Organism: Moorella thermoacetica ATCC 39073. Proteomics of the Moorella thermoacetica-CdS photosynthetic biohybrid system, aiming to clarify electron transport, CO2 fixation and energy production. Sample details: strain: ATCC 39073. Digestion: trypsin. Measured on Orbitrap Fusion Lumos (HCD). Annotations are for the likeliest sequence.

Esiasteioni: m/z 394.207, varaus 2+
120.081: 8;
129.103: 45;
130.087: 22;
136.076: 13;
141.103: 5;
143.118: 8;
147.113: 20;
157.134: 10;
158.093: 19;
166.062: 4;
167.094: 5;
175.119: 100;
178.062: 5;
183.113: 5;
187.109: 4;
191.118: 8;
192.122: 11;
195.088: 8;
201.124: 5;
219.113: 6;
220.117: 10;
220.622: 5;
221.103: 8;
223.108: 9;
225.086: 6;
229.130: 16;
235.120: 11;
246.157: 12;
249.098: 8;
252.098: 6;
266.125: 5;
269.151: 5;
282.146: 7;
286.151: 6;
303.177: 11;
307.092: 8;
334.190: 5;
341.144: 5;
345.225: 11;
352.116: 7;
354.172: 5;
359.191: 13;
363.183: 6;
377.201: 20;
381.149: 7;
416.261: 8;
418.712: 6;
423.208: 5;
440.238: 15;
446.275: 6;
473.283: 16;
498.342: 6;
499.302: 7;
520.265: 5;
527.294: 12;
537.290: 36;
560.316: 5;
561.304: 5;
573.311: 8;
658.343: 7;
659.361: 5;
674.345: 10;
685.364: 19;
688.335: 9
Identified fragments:
m/z 175.119: y1
m/z 158.093: y1-NH3
m/z 229.130: y2-NH3
m/z 246.157: y2
m/z 688.335: y6
m/z 573.311: y5
m/z 187.109: a2
Proposed peptide: VDAQQAR, fairly confident, 90%
Modified residues: none | Theoretical neutral mass: 786.3984 Da | Explained intensity: 24% | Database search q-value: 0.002 | Measured neutral mass: 786.399 Da